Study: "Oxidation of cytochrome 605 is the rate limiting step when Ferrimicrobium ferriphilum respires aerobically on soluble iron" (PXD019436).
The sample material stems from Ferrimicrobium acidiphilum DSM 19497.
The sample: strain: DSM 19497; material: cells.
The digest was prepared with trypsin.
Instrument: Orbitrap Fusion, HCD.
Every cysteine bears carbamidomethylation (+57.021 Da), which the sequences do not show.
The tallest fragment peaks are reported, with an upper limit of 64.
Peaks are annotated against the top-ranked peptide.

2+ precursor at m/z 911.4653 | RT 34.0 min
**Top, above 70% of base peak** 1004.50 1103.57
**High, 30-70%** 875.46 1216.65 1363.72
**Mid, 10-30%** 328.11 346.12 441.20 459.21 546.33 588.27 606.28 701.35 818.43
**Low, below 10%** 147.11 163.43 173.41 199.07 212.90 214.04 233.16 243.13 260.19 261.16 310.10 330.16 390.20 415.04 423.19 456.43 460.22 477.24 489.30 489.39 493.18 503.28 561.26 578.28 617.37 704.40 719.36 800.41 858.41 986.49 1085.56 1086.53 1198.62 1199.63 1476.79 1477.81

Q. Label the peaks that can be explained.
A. 147.11 is y1 +K, 260.19 is y2 +I, 489.30 is y5 +GTA, 546.33 is y6 +G, 617.37 is y7 +A, 704.40 is y8 +S, 875.46 is y10 +GN, 1103.57 is y12 +VE, 1216.65 is y13 +I, 1363.72 is y14 +F, 1476.79 is y15 +L, 346.12 is b3 +ESE, 459.21 is b4 +L, 606.28 is b5 +F, 719.36 is b6 +I, 818.43 is b7 +V, 1004.50 is b9 +EG, 1085.56 is y12-H2O, 1086.53 is y12-NH3, 1198.62 is y13-H2O, 1199.63 is y13-NH3, 199.07 is b2-H2O, 328.11 is b3-H2O, 441.20 is b4-H2O, 588.27 is b5-H2O, 701.35 is b6-H2O, 800.41 is b7-H2O, 986.49 is b9-H2O, 578.28 is a5, 233.16 is internal LF-CO, 243.13 is internal EL, 261.16 is internal LF, 330.16 is internal SEL, 390.20 is internal ELF, 477.24 is internal SELF, 503.28 is internal ELFI

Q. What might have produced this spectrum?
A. ESELFIVEGNSAGGTAIK
Certainty: 99%

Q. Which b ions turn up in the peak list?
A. b3, b4, b5, b6, b7 and b9.

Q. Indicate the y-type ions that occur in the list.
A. y1, y2, y5, y6, y7, y8, y10, y12, y13, y14 and y15.

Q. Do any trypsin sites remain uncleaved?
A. None.